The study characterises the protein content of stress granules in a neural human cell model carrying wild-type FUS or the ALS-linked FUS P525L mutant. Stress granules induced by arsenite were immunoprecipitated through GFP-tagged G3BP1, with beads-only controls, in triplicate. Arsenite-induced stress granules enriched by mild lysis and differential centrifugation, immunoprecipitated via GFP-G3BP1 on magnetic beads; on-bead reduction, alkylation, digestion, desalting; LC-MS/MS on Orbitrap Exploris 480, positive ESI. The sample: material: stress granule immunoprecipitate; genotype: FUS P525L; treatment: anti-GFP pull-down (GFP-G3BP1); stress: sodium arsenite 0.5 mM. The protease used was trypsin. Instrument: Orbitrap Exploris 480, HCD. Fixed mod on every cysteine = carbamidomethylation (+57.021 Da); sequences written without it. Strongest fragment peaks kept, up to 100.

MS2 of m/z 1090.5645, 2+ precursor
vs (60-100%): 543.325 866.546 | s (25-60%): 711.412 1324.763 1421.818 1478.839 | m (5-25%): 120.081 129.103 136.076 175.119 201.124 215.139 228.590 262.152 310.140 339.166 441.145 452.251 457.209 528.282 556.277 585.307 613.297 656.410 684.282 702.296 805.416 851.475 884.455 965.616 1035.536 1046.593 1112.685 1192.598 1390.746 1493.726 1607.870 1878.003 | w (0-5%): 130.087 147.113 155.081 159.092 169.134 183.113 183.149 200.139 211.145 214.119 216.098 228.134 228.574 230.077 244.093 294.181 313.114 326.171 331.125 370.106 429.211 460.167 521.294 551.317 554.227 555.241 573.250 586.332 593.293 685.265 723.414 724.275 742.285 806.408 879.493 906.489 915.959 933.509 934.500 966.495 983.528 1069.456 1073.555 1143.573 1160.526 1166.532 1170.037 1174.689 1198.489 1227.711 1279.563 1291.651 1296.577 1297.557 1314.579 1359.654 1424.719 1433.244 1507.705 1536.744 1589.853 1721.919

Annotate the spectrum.
120.08 = immonium F | 155.08 = internal-GP | 175.12 = y1 | 183.11 = internal-LS-18 | 183.15 = internal-PI-28 | 201.12 = internal-LS | 211.15 = internal-PI | 215.14 = a2 | 216.10 = internal-NE-28 | 230.08 = internal-DN | 244.09 = internal-NE | 262.15 = y2 | 310.14 = internal-PPD | 313.11 = internal-TDN-18 | 326.17 = b3-18 | 331.13 = internal-TDN | 457.21 = internal-PPDF | 460.17 = internal-TDNE | 543.33 = y5 | 555.24 = b5-18 | 556.28 = internal-PPDFV | 573.25 = b5 | 656.41 = y6 | 684.28 = b6-18 | 685.27 = b6-17 | 702.30 = b6 | 711.41 = y13^2+ | 742.29 = b7-17 | 866.55 = y8 | 965.62 = y9 | 1112.69 = y10 | 1198.49 = b11-17 | 1227.71 = y11 | 1296.58 = b12-18 | 1297.56 = b12-17 | 1314.58 = b12 | 1324.76 = y12 | 1421.82 = y13 | 1478.84 = y14 | 1507.71 = b14-17 | 1607.87 = y15 | 1721.92 = y16

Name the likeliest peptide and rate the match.
1. ELTDNEGPPDFVPIIPALSR (0.99)

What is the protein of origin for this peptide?
Kinesin-like protein KIF26A (KIF26A, Q9ULI4), residues 804 to 823.